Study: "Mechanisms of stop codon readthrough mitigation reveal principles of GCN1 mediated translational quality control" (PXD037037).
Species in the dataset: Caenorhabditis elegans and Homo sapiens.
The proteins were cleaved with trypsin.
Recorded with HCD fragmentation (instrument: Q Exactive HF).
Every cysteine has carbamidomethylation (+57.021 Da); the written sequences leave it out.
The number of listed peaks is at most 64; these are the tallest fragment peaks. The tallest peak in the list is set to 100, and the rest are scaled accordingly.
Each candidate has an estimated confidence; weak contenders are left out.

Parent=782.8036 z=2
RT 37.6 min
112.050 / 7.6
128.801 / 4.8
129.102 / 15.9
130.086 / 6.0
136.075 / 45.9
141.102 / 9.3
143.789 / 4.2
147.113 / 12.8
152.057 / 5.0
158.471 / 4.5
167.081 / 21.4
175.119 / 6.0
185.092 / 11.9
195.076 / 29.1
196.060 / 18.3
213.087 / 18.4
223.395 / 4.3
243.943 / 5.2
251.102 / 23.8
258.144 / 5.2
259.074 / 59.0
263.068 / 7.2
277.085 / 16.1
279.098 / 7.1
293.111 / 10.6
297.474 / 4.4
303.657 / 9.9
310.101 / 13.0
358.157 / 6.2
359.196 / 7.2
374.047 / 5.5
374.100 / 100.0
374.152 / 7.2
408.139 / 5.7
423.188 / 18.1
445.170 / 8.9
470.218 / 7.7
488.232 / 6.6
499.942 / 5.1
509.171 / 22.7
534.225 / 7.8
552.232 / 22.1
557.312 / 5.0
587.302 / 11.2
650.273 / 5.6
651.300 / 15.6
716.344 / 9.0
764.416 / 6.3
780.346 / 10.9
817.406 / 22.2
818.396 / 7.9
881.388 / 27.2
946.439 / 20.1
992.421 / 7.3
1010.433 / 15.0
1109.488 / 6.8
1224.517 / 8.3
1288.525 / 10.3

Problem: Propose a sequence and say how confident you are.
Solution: {"EM(ox)DYETEVEM(ox)EK": "confident, 99%"}

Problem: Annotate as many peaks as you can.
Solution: [(147.113, "y1"), (423.188, "y3"), (552.232, "y4"), (651.300, "y5"), (780.346, "y6"), (881.388, "y7"), (1010.433, "y8"), (1288.525, "y10"), (277.085, "b2"), (129.102, "y1-H2O"), (130.086, "y1-NH3"), (258.144, "y2-H2O"), (488.232, "y4-CH4SO"), (534.225, "y4-H2O"), (587.302, "y5-CH4SO"), (716.344, "y6-CH4SO"), (946.439, "y8-CH4SO"), (992.421, "y8-H2O"), (1224.517, "y10-CH4SO"), (213.087, "b2-CH4SO"), (259.074, "b2-H2O"), (374.100, "b3-H2O"), (251.102, "int. DY-CO"), (263.068, "int. M(ox)D"), (279.098, "int. DY"), (293.111, "int. YE"), (358.157, "int. EVE"), (408.139, "int. DYE"), (136.075, "imm(Y)")]

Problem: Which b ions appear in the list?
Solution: b2.

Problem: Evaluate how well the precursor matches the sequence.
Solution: Compared with the calculated m/z (782.8051), the error amounts to -1.9 ppm.